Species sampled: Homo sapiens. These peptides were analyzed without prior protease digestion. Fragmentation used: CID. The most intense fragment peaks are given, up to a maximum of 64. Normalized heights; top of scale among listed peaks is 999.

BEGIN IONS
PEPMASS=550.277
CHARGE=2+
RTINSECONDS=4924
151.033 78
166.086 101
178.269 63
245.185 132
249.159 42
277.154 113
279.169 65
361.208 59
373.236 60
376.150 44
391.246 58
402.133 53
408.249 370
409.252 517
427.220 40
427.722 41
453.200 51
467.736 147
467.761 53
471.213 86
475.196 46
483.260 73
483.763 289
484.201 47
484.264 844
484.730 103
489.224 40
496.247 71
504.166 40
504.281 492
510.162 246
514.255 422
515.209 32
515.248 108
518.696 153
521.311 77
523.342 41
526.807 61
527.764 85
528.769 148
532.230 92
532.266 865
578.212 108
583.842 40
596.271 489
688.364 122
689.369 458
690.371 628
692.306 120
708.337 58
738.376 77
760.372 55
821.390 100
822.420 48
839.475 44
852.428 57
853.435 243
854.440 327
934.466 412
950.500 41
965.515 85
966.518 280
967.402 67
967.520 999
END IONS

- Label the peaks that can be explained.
  166.086 [y1], 249.159 [a2], 277.154 [b2], 279.169 [y2], 504.281 [y4], 596.271 [b5], 934.466 [b8]

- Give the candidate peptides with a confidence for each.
  1. IYFGDPQIF (99%)

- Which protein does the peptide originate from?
  Glutathione hydrolase 7 (GGT7, Q9UJ14), residues 129 to 137.

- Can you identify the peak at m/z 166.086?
  It is y1 at m/z 166.086: the last residue (F), charge 1+.